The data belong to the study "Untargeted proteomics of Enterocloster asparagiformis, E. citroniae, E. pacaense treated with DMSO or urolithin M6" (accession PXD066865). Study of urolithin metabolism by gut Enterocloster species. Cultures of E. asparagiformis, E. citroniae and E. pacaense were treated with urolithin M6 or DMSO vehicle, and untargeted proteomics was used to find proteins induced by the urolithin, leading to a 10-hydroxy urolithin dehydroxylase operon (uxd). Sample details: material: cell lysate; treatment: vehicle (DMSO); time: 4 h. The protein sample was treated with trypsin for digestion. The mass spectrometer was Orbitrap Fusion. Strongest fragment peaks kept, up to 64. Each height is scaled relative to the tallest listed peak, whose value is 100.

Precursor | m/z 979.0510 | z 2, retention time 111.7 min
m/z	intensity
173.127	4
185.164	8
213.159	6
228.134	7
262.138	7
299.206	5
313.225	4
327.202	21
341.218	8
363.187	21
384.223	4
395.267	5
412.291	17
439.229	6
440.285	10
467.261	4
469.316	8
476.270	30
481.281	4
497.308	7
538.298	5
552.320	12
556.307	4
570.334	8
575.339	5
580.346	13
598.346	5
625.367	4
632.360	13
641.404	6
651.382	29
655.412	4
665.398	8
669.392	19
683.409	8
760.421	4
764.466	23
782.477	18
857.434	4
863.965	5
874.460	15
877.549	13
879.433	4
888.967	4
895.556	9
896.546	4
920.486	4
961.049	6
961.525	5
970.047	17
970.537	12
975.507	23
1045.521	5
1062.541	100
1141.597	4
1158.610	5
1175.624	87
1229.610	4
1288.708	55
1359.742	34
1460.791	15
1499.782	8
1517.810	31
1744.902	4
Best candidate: VLGGLGTAIISTNQGVITDK
Confidence: 0.99
Competing matches: n/a
Modified residues: none
Error: -0.9 ppm
Explained intensity: 82%
Bond coverage: 16 of 19
Neutral mass: 1956.087 Da
Residues the ladder does not order: V1-L2, D19-K20
Assignments: y2 (262.138), y3 (363.187), y4 (476.270), y5 (575.339), y6 (632.360), y7 (760.421), y8 (874.460), y9 (975.507), y10 (1062.541), y11 (1175.624), y12 (1288.708), y13 (1359.742), y14 (1460.791), y15 (1517.810), b2 (213.159), b4 (327.202), b5 (440.285), b6 (497.308), b8 (669.392), b9 (782.477), b10 (895.556), y8-17 (857.434), y10-17 (1045.521), y18-18(2+) (863.965), b7-18 (580.346), b8-18 (651.382), b9-18 (764.466), b10-18 (877.549), a2 (185.164), a4 (299.206), a5 (412.291), parent-18(2+) (970.047), parent-17(2+) (970.537), int. LGG (228.134), int. LGGL (341.218)